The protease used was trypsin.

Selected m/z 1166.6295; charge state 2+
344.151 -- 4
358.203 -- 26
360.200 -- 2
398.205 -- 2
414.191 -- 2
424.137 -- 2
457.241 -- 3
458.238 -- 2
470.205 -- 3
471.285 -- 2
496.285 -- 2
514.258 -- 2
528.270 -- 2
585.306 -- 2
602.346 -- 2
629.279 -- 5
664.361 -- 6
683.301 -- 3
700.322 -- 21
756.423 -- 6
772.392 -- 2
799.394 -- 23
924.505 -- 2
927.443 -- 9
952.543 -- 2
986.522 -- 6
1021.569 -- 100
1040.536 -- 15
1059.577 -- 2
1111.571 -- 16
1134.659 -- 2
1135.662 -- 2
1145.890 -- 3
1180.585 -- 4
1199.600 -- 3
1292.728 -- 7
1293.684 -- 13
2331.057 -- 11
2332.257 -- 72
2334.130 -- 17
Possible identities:
  (cam)-SAQLGDAVQLASLPPAGDILPNK (moderate, 75%)
Observed mass: 2331.244 Da
Peaks accounted for:
* 1021.57 = y10
* 358.20 = y3
* 799.39 = b8
* 700.32 = b7
* 1111.57 = b11
* 1040.54 = b10
* 1293.68 = b13-18
* 927.44 = b9
* 1292.73 = y13
* 756.42 = y7
* 986.52 = y20-17(2+)
* 629.28 = b6
* 1180.59 = b12-18
* 344.15 = b3
* 683.30 = b7-17
* 457.24 = b4
* 1135.66 = y11 iso1
* 471.29 = y4
* 1134.66 = y11
* 514.26 = b5
* 924.51 = y9
* 602.35 = y12-18(2+)